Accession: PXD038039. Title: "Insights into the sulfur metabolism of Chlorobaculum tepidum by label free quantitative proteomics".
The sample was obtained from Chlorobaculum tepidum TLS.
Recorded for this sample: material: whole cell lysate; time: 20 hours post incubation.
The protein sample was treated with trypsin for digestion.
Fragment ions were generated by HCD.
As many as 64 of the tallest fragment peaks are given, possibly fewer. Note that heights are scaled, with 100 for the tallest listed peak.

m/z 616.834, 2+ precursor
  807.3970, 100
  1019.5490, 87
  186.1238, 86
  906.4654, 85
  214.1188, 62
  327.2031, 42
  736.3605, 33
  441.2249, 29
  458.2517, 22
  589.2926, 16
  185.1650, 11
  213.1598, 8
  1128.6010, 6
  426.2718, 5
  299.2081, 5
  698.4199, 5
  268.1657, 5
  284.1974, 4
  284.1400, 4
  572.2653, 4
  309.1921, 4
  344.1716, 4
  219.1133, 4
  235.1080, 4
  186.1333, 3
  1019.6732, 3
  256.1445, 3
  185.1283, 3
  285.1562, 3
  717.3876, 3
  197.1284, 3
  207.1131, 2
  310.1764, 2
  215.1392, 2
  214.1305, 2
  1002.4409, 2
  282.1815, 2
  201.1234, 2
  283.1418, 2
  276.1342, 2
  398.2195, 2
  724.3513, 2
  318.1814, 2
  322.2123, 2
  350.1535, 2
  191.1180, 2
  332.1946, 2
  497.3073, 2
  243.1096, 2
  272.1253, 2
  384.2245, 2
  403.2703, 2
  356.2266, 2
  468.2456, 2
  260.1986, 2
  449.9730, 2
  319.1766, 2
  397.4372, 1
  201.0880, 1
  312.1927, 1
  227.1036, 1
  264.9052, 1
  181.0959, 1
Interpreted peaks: y3 = 458.2517, y4 = 589.2926, y5 = 736.3605, y6 = 807.3970, y7 = 906.4654, y8 = 1019.5490, b2 = 214.1188, b3 = 327.2031, b4 = 426.2718, b5 = 497.3073, y2-NH3 = 344.1716, y3-NH3 = 441.2249, y4-NH3 = 572.2653, b3-H2O = 309.1921, b3-NH3 = 310.1764, a2 = 186.1238, a3 = 299.2081, internal VL-CO = 185.1650, internal AF-CO = 191.1180, internal VL = 213.1598, internal AF = 219.1133, internal PW-CO = 256.1445, internal PW = 284.1400, internal LVA = 284.1974, internal VAF = 318.1814, internal AFM = 350.1535
First choice: NVLVAFMPWR (99%)
Chemical formula: C59H89N15O12S; Intensity explained: 88%; Bonds covered: 6 of 9; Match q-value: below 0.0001; Observed mass: 1231.653 Da; Order taken from the database: N1-V2, P8-R10